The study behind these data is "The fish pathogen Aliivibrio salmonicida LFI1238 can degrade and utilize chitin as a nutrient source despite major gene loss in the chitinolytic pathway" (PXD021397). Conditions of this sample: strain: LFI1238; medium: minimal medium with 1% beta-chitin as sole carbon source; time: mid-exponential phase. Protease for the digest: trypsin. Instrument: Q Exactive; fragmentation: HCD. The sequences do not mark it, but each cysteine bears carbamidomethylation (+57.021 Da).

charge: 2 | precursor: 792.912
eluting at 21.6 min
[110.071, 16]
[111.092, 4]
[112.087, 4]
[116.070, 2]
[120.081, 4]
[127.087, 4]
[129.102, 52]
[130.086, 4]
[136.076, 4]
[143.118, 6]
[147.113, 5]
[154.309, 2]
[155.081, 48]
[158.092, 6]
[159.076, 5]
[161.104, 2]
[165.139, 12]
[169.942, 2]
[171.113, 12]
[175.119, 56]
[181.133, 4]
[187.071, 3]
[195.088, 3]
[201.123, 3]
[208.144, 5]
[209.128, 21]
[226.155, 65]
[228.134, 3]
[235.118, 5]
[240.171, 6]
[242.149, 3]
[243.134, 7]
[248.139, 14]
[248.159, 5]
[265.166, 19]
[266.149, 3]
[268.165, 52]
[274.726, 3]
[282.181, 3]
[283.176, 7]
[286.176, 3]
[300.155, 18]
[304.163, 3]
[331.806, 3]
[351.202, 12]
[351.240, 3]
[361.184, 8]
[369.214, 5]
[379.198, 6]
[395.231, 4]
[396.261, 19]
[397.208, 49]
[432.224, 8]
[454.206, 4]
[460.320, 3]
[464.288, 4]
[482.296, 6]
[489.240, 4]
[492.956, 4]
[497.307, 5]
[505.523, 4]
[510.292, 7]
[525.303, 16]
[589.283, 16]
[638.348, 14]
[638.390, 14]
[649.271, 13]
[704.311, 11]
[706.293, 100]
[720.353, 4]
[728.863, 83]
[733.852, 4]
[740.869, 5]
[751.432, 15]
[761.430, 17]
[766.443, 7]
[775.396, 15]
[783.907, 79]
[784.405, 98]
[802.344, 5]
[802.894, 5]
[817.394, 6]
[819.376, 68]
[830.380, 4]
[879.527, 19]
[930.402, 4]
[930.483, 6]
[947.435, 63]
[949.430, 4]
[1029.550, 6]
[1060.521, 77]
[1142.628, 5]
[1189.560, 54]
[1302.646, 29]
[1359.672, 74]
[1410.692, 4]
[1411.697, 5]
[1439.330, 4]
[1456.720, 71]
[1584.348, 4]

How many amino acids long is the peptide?
Length: 14 residues.

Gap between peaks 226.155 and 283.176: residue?
Gap: 57.021 | Match: glycine (G) | Residue mass: 57.021

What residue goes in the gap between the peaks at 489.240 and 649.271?
The residue mass of cysteine (C) with carbamidomethylation is 160.031, which matches the gap of 160.031.

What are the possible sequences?
KPGLELQIGCQGER
Posterior probability: 0.99

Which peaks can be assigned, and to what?
- 112.087: R-NH3 immonium
- 127.087: internal PG-CO
- 143.118: internal GL-CO
- 155.081: internal PG
- 158.092: y1-NH3
- 159.076: internal GE-CO
- 171.113: internal GL
- 175.119: y1
- 187.071: internal GE
- 208.144: b2-H2O
- 209.128: b2-NH3
- 226.155: b2
- 242.149: internal LQ
- 243.134: internal LE
- 265.166: b3-H2O
- 266.149: b3-NH3
- 268.165: internal PGL
- 283.176: b3
- 300.155: internal GLE
- 304.163: y2
- 361.184: y3
- 396.261: b4
- 397.208: internal PGLE
- 489.240: y4
- 497.307: a5
- 510.292: internal PGLEL
- 525.303: b5
- 638.348: internal PGLELQ
- 638.390: b6
- 649.271: y5
- 706.293: y6
- 720.353: y13-NH3++
- 728.863: y13++
- 766.443: b7
- 783.907: prec-H2O++
- 784.405: prec-NH3++
- 802.344: y7-NH3
- 819.376: y7
- 879.527: b8
- 930.402: y8-NH3
- 947.435: y8
- 1060.521: y9
- 1189.560: y10
- 1302.646: y11
- 1359.672: y12
- 1410.692: b13
- 1411.697: b13 isotope
- 1456.720: y13